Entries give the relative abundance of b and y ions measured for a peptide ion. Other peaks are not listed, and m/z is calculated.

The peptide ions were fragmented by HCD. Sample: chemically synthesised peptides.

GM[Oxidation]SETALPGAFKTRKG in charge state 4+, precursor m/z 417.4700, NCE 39
197.131 2 y5(3+)
204.134 19 y2
205.064 18 b2
231.145 3 y4(2+)
292.096 9 b3
295.193 8 y5(2+)
321.191 12 y9(3+)
360.235 13 y3
368.727 23 y6(2+)
404.245 21 y7(2+)
421.139 5 b4
432.756 66 y8(2+)
461.283 75 y4
481.283 100 y9(2+)
522.186 5 b5
537.825 2 y10(2+)
589.378 69 y5
593.224 7 b6
736.446 57 y6
807.484 30 y7
864.505 82 y8
961.558 7 y9

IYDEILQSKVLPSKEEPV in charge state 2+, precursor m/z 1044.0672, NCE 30
118.086 7 y1
215.139 100 y2
277.155 11 b2
344.182 5 y3
392.182 18 b3
521.224 50 b4
601.319 7 y5
634.308 32 b5
688.351 4 y6
727.417 3 y13(2+)
747.392 10 b6
783.959 3 y14(2+)
785.404 58 y7
848.480 3 y15(2+)
872.480 14 b15(2+)
875.451 6 b7
898.488 17 y8
905.993 4 y16(2+)
937.001 25 b16(2+)
962.483 7 b8
985.528 3 b17(2+)
987.525 2 y17(2+)
997.556 10 y9
1090.578 6 b9
1125.651 8 y10
1189.646 26 b10
1212.683 16 y11
1302.730 38 b11
1340.742 9 y12
1453.826 14 y13
1872.995 5 b16

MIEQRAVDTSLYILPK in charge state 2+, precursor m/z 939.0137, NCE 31
147.113 7 y1
244.166 100 y2
357.250 24 y3
470.334 4 y4
522.761 2 b9(2+)
566.277 10 b10(2+)
622.819 17 b11(2+)
633.397 2 y5
658.334 2 b5
704.350 25 b12(2+)
752.430 8 y13(2+)
760.893 7 b13(2+)
817.435 1 b14(2+)
828.440 2 b7
934.561 7 y8
943.467 24 b8
1044.514 1 b9
1131.546 7 b10
1244.630 24 b11
1407.694 27 b12
1520.778 27 b13
1633.862 59 b14

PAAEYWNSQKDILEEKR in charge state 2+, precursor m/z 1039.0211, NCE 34
169.097 65 b2
175.119 55 y1
240.134 79 b3
303.214 62 y2
369.177 100 b4
432.257 32 y3
532.240 39 b5
561.299 22 y4
623.344 3 y10(2+)
674.383 28 y5
680.365 5 y11(2+)
718.320 12 b6
773.405 10 y12(2+)
787.467 60 y6
832.362 6 b7
854.936 9 y13(2+)
902.494 34 y7
919.458 6 y14(2+)
954.976 9 y15(2+)
990.495 5 y16(2+)
1030.589 34 y8
1158.648 18 y9
1175.548 3 b10
1245.680 37 y10
1290.575 7 b11
1359.723 48 y11
1403.659 3 b12
1545.802 36 y12
1708.865 13 y13
1837.908 2 y14

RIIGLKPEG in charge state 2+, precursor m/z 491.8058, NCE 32
205.082 4 y2
302.135 80 y3
383.277 2 b3
389.769 16 b7(2+)
430.230 5 y4
440.298 7 b4
454.290 9 b8(2+)
553.382 23 b5
681.477 100 b6

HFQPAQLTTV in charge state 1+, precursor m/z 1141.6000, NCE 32
285.135 75 b2
413.193 100 b3
581.283 39 b5
709.342 59 b6
729.414 78 y7
822.426 71 b7
857.473 19 y8
923.473 24 b8
1024.521 11 b9

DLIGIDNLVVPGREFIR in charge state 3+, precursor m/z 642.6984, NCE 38
175.119 32 y1
229.118 53 b2
288.203 1 y2
342.202 5 b3
399.224 10 b4
435.271 9 y3
437.748 16 y7(2+)
487.283 13 y8(2+)
536.817 16 y9(2+)
564.314 4 y4
593.359 9 y10(2+)
650.380 62 y11(2+)
707.894 38 y12(2+)
764.436 13 y13(2+)
792.946 100 y14(2+)
849.489 23 y15(2+)
874.489 16 y7
973.558 6 y8
1072.626 4 y9